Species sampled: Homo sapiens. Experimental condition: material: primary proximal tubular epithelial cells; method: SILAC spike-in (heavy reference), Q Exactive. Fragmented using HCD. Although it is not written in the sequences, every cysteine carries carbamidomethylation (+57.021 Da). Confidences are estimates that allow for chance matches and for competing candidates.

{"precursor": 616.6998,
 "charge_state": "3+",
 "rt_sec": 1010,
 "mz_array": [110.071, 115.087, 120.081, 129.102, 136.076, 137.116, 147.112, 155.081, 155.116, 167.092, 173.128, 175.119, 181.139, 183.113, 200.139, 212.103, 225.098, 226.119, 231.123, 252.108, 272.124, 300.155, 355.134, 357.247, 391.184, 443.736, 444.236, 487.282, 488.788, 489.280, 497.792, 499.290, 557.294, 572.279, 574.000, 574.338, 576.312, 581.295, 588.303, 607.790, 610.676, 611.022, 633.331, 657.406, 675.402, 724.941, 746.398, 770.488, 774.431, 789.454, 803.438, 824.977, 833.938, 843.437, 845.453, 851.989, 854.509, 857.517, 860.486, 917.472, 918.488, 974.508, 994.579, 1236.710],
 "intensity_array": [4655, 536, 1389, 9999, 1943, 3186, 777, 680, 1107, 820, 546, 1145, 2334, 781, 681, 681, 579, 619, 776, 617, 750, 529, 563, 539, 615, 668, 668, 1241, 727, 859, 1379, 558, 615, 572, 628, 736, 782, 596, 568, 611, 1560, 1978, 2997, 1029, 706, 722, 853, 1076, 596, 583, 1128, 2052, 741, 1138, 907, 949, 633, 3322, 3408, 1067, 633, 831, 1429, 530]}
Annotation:
  147.112 y1
  357.247 y3
  657.406 y6
  770.488 y7
  857.517 y8
  994.579 y9
  497.792 y9++
  1236.710 y11
  675.402 y12++
  724.941 y13++
  789.454 y14++
  824.977 y15++
  860.486 y16++
  574.000 y16+++
  200.139 b2
  499.290 b5
  854.509 b8
  129.102 y1-H2O
  488.788 y9-H2O++
  489.280 y9-NH3++
  851.989 y16-NH3++
  183.113 b2-NH3
  487.282 b9-H2O++
  611.022 p-NH3+++
  272.124 int. AAE
  300.155 int. AEV
  110.071 imm. H
  574.338 y16+++ 13C
Proposed sequence: KAAEVLNKHSLSGRPLK
Conf.: 99%
Calculated monoisotopic mass: 1847.0741 Da | Precursor error: +1.9 ppm | Explained intensity: 55% | Protein's organism: Homo sapiens | Measured neutral mass: 1847.078 Da | Order not shown by the fragments: N7-K8, S12-R14, P15-L16